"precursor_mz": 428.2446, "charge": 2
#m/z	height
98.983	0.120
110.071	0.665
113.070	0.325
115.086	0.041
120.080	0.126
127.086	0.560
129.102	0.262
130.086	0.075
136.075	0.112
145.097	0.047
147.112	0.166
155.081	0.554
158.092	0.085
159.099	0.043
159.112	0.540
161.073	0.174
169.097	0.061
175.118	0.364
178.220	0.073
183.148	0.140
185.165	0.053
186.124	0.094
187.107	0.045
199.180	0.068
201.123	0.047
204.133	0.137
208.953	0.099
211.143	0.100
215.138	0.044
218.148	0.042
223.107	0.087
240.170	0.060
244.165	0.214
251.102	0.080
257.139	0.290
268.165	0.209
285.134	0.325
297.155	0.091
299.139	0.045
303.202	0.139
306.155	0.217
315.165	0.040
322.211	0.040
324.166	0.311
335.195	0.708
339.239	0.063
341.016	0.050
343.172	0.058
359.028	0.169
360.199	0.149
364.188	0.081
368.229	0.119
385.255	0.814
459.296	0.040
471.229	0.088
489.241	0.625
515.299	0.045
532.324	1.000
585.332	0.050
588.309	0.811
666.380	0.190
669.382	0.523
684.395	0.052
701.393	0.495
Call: SVHFPLR, probability 0.98
Elemental formula: C40H62N12O9
Monoisotopic mass: 854.4763 Da
Mass error: -1.9 ppm
Intensity explained: 48%
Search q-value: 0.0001
Precursor neutral mass: 854.475 Da
Residues the ladder does not order: S1-V2, P5-L6
Labelled peaks: y4 532.324, y3 385.255, y5^2 335.195, imm(H) 110.071, a2 159.112, y5 669.382, y1 175.118, int HF 285.134, b3 324.166, int HF-CO 257.139, b3-H2O 306.155, int PL-CO 183.148, imm(F) 120.080, y3-NH3 368.229, int PL 211.143, b4 471.229, y1-NH3 158.092, b2-H2O 169.097, y4-NH3 515.299, b2 187.107

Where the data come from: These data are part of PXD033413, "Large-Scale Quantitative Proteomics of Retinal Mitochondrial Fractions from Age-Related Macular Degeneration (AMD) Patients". The material is from Homo sapiens. Sample conditions: material: retinal pigment epithelium, organelle-enriched fraction; clinical group: early AMD (Minnesota Grading System stage 2). The peptides come from proteins digested with trypsin. The peptides were measured on Orbitrap Fusion Lumos.